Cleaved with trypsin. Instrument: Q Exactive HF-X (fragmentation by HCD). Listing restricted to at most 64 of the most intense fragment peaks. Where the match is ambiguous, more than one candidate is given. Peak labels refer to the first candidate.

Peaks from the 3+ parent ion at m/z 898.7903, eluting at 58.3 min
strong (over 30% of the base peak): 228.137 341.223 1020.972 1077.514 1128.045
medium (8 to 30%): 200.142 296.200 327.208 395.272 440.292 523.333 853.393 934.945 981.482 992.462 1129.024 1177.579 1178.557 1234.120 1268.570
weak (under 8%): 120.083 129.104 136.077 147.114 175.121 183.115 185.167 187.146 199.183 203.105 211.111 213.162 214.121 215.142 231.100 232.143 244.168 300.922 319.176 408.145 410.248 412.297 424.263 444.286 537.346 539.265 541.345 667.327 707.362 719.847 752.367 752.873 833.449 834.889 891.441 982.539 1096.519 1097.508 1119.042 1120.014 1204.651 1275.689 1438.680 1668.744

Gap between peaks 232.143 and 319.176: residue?
Gap 87.033: serine (S), residue mass 87.032.

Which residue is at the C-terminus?
That is arginine (R).

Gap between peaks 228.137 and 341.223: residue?
The difference is 113.086, which corresponds to leucine or isoleucine (L/I), residue mass 113.084.

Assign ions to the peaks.
y1+ +R (175.121), y2+ +G (232.143), y3+ +S (319.176), y5+ +GY (539.265), y6+ +Q (667.327), y8+ +GE (853.393), y9+ +K (981.482), y10+ +D (1096.519), y12+ +GD (1268.570), y14+ +GI (1438.680), y14++ (719.847), y16++ +TE (834.889), y17++ +L (891.441), y18++ +S (934.945), y19++ +D (992.462), y20++ +G (1020.972), y21++ +L (1077.514), y22++ +T (1128.045), y23++ +V (1177.579), y24++ +L (1234.120), b2+ +IN (228.137), b3+ +L (341.223), b4+ +V (440.292), b5+ +T (541.345), y22-H2O++ (1119.042), b2-NH3+ (211.111), b5-H2O+ (523.333), a2+ (200.142), a4+ (412.297), int(LV-CO) (185.167), int(TL-CO) (187.146), int(TE-CO) (203.105), int(LV) (213.162), int(TL) (215.142), int(TE) (231.100), int(NLV) (327.208), Imm-Y (136.077)

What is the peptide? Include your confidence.
INLVTLGDSLTEGIGDDKGEQGYSGR, probability 99%

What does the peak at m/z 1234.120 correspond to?
That peak, m/z 1234.120, is y24++: the last 24 residues (LVTLGDSLTEGIGDDKGEQGYSGR), charge 2+.

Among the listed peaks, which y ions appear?
y1, y2, y3, y5, y6, y8, y9, y10, y12, y14, y16, y17, y18, y19, y20, y21, y22, y23 and y24.